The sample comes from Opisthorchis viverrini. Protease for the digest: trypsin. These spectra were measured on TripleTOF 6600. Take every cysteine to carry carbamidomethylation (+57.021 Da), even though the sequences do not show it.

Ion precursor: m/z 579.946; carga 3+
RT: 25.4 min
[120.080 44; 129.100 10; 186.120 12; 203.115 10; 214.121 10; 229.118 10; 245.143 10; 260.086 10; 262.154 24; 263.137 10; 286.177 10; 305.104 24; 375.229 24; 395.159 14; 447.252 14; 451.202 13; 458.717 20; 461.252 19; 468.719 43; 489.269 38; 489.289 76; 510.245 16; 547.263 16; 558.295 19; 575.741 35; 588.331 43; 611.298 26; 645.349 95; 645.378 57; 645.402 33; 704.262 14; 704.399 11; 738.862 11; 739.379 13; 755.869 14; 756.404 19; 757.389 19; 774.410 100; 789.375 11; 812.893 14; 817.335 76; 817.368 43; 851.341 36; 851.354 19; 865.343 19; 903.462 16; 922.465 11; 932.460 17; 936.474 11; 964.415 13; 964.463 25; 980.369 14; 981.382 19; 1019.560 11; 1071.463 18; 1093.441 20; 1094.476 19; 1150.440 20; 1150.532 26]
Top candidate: LDGRDEMFEGVNLSR
Estimated confidence: 99%
Elemental formula: C72H116N22O26S
Theoretical neutral mass: 1736.8152 Da
Intensity explained: 36%
Neutral mass: 1736.816 Da
Residues whose order the peaks leave open: L1-D2, G3-M7, S14-R15
Fragment assignments:
y(7)	774.410
b(7)	817.335
y(6)	645.378
imm(F)	120.080
y(4)	489.269
b(10)++	575.741
y(2)	262.154
y(3)	375.229
b(9)	1093.441
y(8)++	461.252
y(7)-H2O	756.404
y(7)-NH3	757.389
y(8)-H2O	903.462
b(8)	964.415
y(4)++	245.143
b(2)	229.118